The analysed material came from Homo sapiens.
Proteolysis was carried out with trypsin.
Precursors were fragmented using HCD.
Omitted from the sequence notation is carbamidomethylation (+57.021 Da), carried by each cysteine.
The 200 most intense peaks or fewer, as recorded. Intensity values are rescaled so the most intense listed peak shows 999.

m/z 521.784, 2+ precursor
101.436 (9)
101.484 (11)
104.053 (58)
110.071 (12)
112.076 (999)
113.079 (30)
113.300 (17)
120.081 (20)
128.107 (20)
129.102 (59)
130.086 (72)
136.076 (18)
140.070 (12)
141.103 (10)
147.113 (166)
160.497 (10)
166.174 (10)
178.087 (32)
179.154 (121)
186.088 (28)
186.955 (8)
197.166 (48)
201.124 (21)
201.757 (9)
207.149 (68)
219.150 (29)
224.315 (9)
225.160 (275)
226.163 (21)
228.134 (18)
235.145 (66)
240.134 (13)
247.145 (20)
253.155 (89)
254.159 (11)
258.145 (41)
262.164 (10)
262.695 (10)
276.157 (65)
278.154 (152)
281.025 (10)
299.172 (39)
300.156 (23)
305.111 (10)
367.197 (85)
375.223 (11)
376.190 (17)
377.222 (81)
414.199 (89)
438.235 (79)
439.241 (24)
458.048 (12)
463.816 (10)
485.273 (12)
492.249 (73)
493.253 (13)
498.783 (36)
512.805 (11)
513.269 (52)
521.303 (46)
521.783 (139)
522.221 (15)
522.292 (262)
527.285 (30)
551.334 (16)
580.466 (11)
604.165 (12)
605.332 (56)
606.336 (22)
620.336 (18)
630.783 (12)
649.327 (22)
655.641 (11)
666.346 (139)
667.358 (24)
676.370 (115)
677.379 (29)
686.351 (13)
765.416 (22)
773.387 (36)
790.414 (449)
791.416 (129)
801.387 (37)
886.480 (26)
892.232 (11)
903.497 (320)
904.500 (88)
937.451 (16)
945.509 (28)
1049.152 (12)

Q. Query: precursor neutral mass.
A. Using (m/z − 1.00728) × 2, the mass is 1041.553 Da.

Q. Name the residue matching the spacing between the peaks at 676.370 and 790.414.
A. Gap 114.044: asparagine (N), residue mass 114.043.

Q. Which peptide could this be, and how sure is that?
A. [Acetyl]-PLNALDVMK, secure, 99%

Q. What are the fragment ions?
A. 104.053 = M immonium; 112.076 = a1; 113.079 = a1 iso1; 129.102 = y1-18; 130.086 = y1-17; 140.070 = b1; 147.113 = y1; 186.088 = int NA; 225.160 = a2; 226.163 = a2 iso1; 228.134 = int LN; 235.145 = b2-18; 253.155 = b2; 254.159 = b2 iso1; 278.154 = y2; 299.172 = int LNA; 300.156 = int ALD; 367.197 = b3; 377.222 = y3; 414.199 = int NALD; 438.235 = b4; 439.241 = b4 iso1; 492.249 = y4; 493.253 = y4 iso1; 513.269 = parent-17^2+; 521.783 = parent^2+; 605.332 = y5; 606.336 = y5 iso1; 666.346 = b6; 676.370 = y6; 677.379 = y6 iso1; 765.416 = b7; 773.387 = y7-17; 790.414 = y7; 791.416 = y7 iso1; 903.497 = y8; 904.500 = y8 iso1

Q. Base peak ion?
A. The peak at m/z 112.076 is assigned to a1, which represents the first residue (P), charge 1+, minus CO.

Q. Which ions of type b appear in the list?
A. b1, b2, b3, b4, b6 and b7.

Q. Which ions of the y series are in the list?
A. y1, y2, y3, y4, y5, y6, y7 and y8.

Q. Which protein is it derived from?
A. Synaptopodin-2 (SYNPO2, Q9UMS6), residues 958 to 966.